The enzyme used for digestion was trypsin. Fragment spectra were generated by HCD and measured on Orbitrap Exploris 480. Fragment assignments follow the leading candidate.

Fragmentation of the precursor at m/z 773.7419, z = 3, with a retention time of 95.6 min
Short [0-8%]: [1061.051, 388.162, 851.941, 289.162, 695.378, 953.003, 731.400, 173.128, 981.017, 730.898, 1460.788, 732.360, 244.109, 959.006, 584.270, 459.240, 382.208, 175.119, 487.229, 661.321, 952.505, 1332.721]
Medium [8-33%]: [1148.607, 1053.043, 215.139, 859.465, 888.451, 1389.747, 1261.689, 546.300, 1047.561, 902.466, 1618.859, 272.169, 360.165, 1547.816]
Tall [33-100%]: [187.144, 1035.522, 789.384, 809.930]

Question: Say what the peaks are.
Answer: 175.119 (y1+) | 187.144 (a2+) | 215.139 (b2+) | 244.109 (int GW) | 289.162 (y2+) | 388.162 (int GSGW) | 546.300 (y4+) | 661.321 (y5+) | 695.378 (y13++) | 730.898 (y14++) | 731.400 (y14++ isotope) | 732.360 (y6+) | 789.384 (y7+) | 809.930 (y16++) | 859.465 (y17++) | 888.451 (y8+) | 952.505 (y18++) | 953.003 (y18++ isotope) | 981.017 (y19++) | 1035.522 (y9+) | 1053.043 (y21++) | 1148.607 (y10+) | 1261.689 (y11+) | 1332.721 (y12+) | 1389.747 (y13+) | 1460.788 (y14+) | 1547.816 (y15+) | 1618.859 (y16+)

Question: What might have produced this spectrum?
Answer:
1. TIGSGWVASAGALIFVGADKENR 0.99

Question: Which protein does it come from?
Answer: ATP-dependent Clp protease proteolytic subunit (clpP, A1AXZ0), residues 104 to 126.

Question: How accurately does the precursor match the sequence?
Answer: Computed m/z 773.7412, giving +0.9 ppm error.